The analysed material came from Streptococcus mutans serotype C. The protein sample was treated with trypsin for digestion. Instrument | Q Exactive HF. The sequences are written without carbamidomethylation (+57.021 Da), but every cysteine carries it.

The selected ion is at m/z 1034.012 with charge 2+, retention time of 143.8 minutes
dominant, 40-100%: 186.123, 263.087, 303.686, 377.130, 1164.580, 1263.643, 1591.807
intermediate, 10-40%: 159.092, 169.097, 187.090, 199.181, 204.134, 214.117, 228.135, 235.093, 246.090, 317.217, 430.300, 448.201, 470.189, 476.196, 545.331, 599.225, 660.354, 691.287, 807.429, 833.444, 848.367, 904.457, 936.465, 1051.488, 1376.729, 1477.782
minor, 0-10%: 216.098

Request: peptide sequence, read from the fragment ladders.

The 2+ precursor at m/z 1034.012 corresponds to a neutral mass of 2066.009 Da.

Starting from water plus a proton (19.018), the y series reads from the C-terminus:
y2 204.134: +185.116 = tentatively G + K, order unknown
y3 317.217: +113.083 = L/I
y4 430.300: +113.083 = L/I
y5 545.331: +115.031 = D
y6 660.354: +115.023 = D
y7 807.429: +147.075 = F
y8 936.465: +129.036 = E
y9 1051.488: +115.023 = D
y10 1164.580: +113.092 = L/I
y11 1263.643: +99.063 = V
y12 1376.729: +113.086 = L/I
y13 1477.782: +101.053 = T
y14 1591.807: +114.025 = N
From the last y ion to the whole peptide (MH+): 475.21 = a gap of unknown composition

b ions in order from the N-terminus, measured from a proton (1.007):
b2 263.087: +262.080 = tentatively D + F, or D + M(+15.99), or M + M, order unknown
b3 377.130: +114.043 = N
b4 476.196: +99.066 = V
b6 691.287: +215.091 = tentatively N + T, or Q + S, order unknown

The steps fix (262.080 Da)NVNTLVLDEFDDLL(185.116 Da), where a mass stands for residues that they leave open. Leu and Ile weigh the same, so both are written L.

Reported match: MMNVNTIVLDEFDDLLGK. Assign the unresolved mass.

262.080 = MM (calculated 262.081)
185.116 = GK (calculated 185.116)
Calculated mass 2066.006 Da; observed 2066.009 Da.

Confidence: almost certain
Fragment ions: 204.134 y2 | 317.217 y3 | 430.300 y4 | 545.331 y5 | 660.354 y6 | 807.429 y7 | 936.465 y8 | 1051.488 y9 | 1164.580 y10 | 1263.643 y11 | 1376.729 y12 | 1477.782 y13 | 1591.807 y14 | 263.087 b2 | 377.130 b3 | 476.196 b4 | 691.287 b6 | 186.123 y2-H2O | 235.093 a2 | 448.201 a4 | 214.117 int. NV | 216.098 int. NT | 246.090 int. MN